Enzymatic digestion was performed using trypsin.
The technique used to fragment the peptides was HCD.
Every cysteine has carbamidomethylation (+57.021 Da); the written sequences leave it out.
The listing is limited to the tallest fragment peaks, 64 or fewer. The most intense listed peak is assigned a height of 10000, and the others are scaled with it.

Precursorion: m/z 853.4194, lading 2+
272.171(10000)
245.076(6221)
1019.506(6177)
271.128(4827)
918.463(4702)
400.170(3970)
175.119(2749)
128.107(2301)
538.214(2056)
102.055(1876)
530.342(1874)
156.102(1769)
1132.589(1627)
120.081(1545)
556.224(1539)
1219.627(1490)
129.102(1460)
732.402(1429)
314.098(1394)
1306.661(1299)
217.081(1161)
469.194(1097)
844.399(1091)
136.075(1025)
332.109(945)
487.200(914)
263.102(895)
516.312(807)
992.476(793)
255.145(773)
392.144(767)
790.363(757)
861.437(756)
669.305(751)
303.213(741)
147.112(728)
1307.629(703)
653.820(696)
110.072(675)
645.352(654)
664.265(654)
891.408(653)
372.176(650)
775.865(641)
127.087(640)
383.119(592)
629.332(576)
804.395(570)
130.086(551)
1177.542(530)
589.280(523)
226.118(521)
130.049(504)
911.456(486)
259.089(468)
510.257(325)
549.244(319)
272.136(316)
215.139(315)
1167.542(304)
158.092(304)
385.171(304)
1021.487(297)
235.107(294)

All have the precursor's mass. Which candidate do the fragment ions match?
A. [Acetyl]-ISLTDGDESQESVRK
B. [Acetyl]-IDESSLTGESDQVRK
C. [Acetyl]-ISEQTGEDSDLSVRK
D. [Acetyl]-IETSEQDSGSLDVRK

B, which is [Acetyl]-IDESSLTGESDQVRK. Matched b and y fragment ions: 4 for A, 16 for B, 5 for C and 4 for D.

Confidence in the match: high
Annotated peaks: 102.055 -> immonium E, 128.107 -> a1, 129.102 -> y1-H2O, 130.086 -> y1-NH3, 147.112 -> y1, 156.102 -> b1, 215.139 -> int. LT, 217.081 -> int. ES, 245.076 -> int. DE, 271.128 -> b2, 303.213 -> y2, 314.098 -> int. DES-H2O, 332.109 -> int. DES, 372.176 -> a3, 400.170 -> b3, 469.194 -> b4-H2O, 487.200 -> b4, 510.257 -> y9(2+), 530.342 -> y4, 556.224 -> b5-H2O, 669.305 -> b6-H2O, 732.402 -> y6, 775.865 -> y14(2+), 844.399 -> p-H2O(2+), 861.437 -> y7, 918.463 -> y8, 1019.506 -> y9, 1132.589 -> y10, 1219.627 -> y11, 1306.661 -> y12